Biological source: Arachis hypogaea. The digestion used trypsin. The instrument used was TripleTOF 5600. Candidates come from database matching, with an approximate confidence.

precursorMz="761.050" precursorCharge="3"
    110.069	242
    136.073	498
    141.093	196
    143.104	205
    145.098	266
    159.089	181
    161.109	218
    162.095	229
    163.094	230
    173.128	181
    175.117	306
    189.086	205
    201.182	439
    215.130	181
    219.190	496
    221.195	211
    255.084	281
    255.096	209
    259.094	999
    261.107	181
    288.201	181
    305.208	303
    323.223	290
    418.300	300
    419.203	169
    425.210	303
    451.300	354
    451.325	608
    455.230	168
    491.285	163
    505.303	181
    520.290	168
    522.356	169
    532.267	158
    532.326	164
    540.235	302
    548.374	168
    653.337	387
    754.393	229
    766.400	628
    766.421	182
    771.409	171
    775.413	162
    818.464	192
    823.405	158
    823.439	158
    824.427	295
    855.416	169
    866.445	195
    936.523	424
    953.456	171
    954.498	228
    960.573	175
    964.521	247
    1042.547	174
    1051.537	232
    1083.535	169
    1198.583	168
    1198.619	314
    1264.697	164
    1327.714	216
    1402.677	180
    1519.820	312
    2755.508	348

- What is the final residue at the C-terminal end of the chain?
  Arginine, symbol R.

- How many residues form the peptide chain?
  Number of residues: 17.

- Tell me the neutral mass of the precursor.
  Subtract 1.00728 from the m/z and multiply the result by 3: 2280.128 Da.

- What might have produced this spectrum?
  [iTRAQ8plex]-SQSM[Oxidation]TVEFDGILLDYSR (0.99)

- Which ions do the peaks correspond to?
  136.073 [Imm-Y], 175.117 [y1], 425.210 [y3], 540.235 [y4], 653.337 [y5], 766.400 [y6], 855.416 [b5], 936.523 [y8], 954.498 [b6], 1051.537 [y9], 1083.535 [b7], 1198.619 [y10]

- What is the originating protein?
  Glucose-6-phosphate isomerase (Ahy_B10g105390, A0A444X813), residues 38 to 54 (other genes whose proteins hold it: 1).

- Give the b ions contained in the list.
  b5, b6 and b7.

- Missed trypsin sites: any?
  Missed cleavages: none.

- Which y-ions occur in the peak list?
  y1, y3, y4, y5, y6, y8, y9 and y10.